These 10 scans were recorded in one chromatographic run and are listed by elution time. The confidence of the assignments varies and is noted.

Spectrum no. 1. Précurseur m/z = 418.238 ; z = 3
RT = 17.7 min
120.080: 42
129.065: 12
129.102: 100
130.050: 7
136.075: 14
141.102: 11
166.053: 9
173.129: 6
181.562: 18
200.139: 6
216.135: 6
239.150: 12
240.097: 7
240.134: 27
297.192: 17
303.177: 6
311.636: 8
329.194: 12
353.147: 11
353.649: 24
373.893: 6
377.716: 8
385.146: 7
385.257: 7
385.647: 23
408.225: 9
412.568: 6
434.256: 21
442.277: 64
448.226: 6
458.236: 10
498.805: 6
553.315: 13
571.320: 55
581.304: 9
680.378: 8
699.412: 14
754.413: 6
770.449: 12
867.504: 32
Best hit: (ac)-SQKPAKEGPRL (confident)
Elemental formula: C54H93N17O17
What each peak is: b1 (130.050), b2-H2O (240.097), KPA internal (297.192), y3 (385.257), y8++ (434.256), y4 (442.277), y5-H2O (553.315), y5 (571.320), y6 (699.412), y7 (770.449), y8 (867.504)

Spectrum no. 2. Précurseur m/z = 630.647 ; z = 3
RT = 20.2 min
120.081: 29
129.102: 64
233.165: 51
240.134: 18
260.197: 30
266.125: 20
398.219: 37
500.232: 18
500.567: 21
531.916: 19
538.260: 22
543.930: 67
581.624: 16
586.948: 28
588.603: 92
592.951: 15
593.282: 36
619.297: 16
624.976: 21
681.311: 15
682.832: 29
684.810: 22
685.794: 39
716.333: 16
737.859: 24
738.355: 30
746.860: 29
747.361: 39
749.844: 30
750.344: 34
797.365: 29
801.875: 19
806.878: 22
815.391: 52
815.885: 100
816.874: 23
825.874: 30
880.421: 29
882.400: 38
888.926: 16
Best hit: FLHQSHEEREHAEKL (fairly confident)
Elemental formula: C82H124N26O26
What each peak is: Imm-F (120.081), a2 (233.165), y2 (260.197), b3 (398.219), y13+++ (543.930), y14+++ (581.624), parent-NH3+++ (624.976), y11++ (682.832), y12-H2O++ (737.859), y12-NH3++ (738.355), y12++ (746.860), y12++ isotope (747.361), y13++ (815.391), y13++ isotope (815.885)

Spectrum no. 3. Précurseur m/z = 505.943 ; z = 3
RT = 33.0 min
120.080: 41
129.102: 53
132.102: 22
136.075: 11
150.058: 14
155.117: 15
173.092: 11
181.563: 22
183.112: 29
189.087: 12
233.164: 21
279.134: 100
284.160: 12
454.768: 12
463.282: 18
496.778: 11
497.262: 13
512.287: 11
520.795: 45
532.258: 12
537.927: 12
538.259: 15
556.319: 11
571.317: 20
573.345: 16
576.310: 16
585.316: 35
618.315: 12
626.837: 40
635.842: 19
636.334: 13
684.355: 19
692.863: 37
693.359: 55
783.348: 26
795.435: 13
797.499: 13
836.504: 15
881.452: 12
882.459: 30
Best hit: ATVRQKLQDETNL (confident)
Elemental formula: C63H110N20O23
What each peak is: y1 (132.102), b2 (173.092), b8-NH3++ (454.768), b8++ (463.282), b9++ (520.795), b5 (556.319), b10-H2O++ (576.310), b10++ (585.316), b11-H2O++ (626.837), b11++ (635.842), b12++ (692.863), b12++ isotope (693.359), b7 (797.499)

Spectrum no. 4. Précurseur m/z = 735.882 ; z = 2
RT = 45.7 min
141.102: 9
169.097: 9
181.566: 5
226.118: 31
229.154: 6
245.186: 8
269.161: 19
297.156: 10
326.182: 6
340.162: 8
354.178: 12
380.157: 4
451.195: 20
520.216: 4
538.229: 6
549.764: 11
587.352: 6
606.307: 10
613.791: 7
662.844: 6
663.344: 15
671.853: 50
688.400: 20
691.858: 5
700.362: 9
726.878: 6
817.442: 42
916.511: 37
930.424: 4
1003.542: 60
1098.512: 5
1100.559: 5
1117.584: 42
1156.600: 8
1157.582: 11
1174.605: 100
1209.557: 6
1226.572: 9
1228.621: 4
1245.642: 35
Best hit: AGPAGNSVETRGELL (confident)
Elemental formula: C61H103N19O23
What each peak is: PA-CO internal (141.102), PA internal (169.097), b3 (226.118), y2 (245.186), a4 (269.161), b4 (297.156), a5 (326.182), PAGN internal (340.162), b5 (354.178), b6-NH3 (451.195), b7-NH3 (538.229), y5 (587.352), b13++ (613.791), y13-H2O++ (662.844), y13-NH3++ (663.344), y13++ (671.853), y6 (688.400), y14++ (700.362), parent-H2O++ (726.878), y7 (817.442), y8 (916.511), y9 (1003.542), y10-NH3 (1100.559), y10 (1117.584), y11-H2O (1156.600), y11-NH3 (1157.582), y11 (1174.605), b13-NH3 (1209.557), b13 (1226.572), y12-NH3 (1228.621), y12 (1245.642)

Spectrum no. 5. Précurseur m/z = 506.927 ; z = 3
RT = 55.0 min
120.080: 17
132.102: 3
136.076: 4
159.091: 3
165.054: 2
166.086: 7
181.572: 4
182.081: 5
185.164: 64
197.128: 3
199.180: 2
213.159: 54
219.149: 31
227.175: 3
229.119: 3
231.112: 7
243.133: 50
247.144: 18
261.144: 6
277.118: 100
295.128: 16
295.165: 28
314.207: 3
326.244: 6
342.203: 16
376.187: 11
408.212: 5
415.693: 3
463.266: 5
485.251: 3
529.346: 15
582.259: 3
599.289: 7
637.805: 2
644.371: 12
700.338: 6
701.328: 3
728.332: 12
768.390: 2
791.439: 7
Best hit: GGRVDNEFDQRLL (fairly confident)
Elemental formula: C64H103N21O22
What each peak is: Imm-F (120.080), y1 (132.102), y2-H2O (227.175), b5 (485.251), y4 (529.346), b6-NH3 (582.259), b6 (599.289), y5 (644.371), a7 (700.338), b7 (728.332), y6 (791.439)

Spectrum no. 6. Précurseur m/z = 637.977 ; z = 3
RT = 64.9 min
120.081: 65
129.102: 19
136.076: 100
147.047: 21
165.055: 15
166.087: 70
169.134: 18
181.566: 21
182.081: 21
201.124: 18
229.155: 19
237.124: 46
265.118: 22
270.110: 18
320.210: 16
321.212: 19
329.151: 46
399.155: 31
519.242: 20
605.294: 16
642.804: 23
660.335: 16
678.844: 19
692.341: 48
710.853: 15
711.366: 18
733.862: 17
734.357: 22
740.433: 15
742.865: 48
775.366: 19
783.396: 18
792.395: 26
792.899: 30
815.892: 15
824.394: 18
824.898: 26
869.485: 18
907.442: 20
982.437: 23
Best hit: VPGDEPREKM(ox)DLVTYF (tentative)
What each peak is: Imm-F (120.081), Imm-Y (136.076), y1 (166.087), a2 (169.134), PGD internal (270.110), y2 (329.151), b12++ (692.341), b7-NH3 (734.357), b14-H2O++ (783.396), b14++ (792.395), b14++ isotope (792.899)

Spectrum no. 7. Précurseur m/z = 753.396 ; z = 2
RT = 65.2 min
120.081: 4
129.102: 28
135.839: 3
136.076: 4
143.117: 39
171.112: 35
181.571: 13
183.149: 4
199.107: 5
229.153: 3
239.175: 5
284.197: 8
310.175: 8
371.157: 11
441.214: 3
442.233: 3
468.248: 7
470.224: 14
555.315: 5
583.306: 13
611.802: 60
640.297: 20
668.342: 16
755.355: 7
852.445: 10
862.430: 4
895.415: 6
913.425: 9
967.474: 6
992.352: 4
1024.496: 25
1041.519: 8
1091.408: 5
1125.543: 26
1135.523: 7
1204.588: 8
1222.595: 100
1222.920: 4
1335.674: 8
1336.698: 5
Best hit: AVLPTGDVIGDSAKY (confident)
Elemental formula: C67H108N16O23
What each peak is: Imm-Y (136.076), a2 (143.117), b2 (171.112), PT internal (199.107), b3 (284.197), y2 (310.175), PTGD internal (371.157), y4 (468.248), PTGDV internal (470.224), PTGDVI internal (583.306), y12++ (611.802), y6 (640.297), y13++ (668.342), y8 (852.445), y9 (967.474), y10 (1024.496), y11 (1125.543), y12-H2O (1204.588), y12 (1222.595), y13 (1335.674)

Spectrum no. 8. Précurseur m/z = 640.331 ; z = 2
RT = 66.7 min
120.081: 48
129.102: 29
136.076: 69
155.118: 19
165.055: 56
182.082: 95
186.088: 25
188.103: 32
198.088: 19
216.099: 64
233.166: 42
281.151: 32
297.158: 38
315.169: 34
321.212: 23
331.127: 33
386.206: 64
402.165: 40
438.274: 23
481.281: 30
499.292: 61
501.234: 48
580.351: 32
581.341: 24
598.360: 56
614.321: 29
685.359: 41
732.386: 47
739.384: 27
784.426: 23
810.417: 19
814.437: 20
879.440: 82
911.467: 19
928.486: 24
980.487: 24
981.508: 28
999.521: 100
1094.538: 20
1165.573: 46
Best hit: NTVALVTDNAVY (confident)
Elemental formula: C56H90N14O20
What each peak is: Imm-Y (136.076), y1 (182.082), NA internal (186.088), a2 (188.103), b2-H2O (198.088), b2 (216.099), y2 (281.151), b3-H2O (297.158), b3 (315.169), TDN internal (331.127), b4 (386.206), TDNA internal (402.165), b5-H2O (481.281), b5 (499.292), b6-H2O (580.351), b6-NH3 (581.341), b6 (598.360), b8 (814.437), b9 (928.486), b10-H2O (981.508), b10 (999.521)

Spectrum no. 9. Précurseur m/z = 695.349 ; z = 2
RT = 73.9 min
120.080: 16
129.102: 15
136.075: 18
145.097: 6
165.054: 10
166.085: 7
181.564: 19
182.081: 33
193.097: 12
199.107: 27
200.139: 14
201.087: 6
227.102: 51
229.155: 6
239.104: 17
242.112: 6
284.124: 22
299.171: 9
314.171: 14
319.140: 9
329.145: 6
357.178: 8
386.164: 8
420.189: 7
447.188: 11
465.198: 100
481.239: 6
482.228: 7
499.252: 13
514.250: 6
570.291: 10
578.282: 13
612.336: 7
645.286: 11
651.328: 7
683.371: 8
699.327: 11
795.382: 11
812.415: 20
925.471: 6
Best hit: IGQAELAEIPEGY (confident)
Elemental formula: C62H96N14O22
What each peak is: Imm-Y (136.075), y1 (182.081), PE-CO internal (199.107), AE internal (201.087), PE internal (227.102), y2 (239.104), PEG internal (284.124), b3 (299.171), AEL internal (314.171), QAE internal (329.145), GQAE internal (386.164), y4-H2O (447.188), y4 (465.198), b5-H2O (481.239), b5-NH3 (482.228), b5 (499.252), y5 (578.282), b6 (612.336), b7 (683.371), b8-NH3 (795.382), b8 (812.415)

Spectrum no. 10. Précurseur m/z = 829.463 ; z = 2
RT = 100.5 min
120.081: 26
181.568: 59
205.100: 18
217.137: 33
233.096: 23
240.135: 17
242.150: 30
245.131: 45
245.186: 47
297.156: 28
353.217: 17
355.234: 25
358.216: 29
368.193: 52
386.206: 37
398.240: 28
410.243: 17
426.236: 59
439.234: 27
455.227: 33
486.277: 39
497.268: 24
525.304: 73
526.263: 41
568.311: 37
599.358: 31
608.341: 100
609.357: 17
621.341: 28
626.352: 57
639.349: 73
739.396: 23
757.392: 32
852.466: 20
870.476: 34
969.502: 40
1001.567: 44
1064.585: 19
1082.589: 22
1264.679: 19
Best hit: ASVGAASIPSAGLVTMLL (fairly confident)
Elemental formula: C73H128N18O23S
What each peak is: b3-H2O (240.135), AGL internal (242.150), y2 (245.186), b4-H2O (297.156), y3-H2O (358.216), b5-H2O (368.193), b5 (386.206), PSAGL internal (426.236), b6-H2O (439.234), PSAGLV internal (525.304), b7-H2O (526.263), b8-H2O (639.349), b12 (969.502), y10 (1001.567), b13-H2O (1064.585), b13 (1082.589), b15-H2O (1264.679)

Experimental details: Organism: Homo sapiens. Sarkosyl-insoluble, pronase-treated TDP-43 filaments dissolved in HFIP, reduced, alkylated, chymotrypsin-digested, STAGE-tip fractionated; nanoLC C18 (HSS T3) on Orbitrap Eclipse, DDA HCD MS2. Proteins were digested with chymotrypsin. Measured on Orbitrap Eclipse (HCD).